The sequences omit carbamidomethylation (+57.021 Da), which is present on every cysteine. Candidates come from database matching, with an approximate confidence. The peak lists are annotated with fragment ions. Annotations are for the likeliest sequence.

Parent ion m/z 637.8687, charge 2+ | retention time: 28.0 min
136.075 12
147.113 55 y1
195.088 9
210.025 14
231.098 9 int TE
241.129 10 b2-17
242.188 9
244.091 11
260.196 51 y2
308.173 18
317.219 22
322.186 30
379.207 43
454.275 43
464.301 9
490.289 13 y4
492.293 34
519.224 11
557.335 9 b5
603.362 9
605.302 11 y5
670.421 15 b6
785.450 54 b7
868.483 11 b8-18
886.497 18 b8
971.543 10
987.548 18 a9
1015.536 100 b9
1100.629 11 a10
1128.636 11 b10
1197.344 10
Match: TRVSLIDTEIK
Estimated probability: 99%
Alternative assignments: none found
Mods: none
Chemical formula: C55H99N15O19
Error: -1.0 ppm
Bonds covered: 6 of 10
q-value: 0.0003
Neutral mass: 1273.723 Da
Order not shown by the fragments: T1-L5

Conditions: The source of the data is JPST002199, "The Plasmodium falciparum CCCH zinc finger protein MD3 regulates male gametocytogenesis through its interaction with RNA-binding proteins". The study asks how the CCCH zinc finger protein MD3 controls male gametocyte development in Plasmodium falciparum. Proximity labelling (BioID) of MD3 in gametocytes, followed by mass spectrometry of the biotinylated proteins, was used to map its interaction network. Sample details: organism: Plasmodium falciparum. For digestion, trypsin was used. Fragmentation technique: HCD.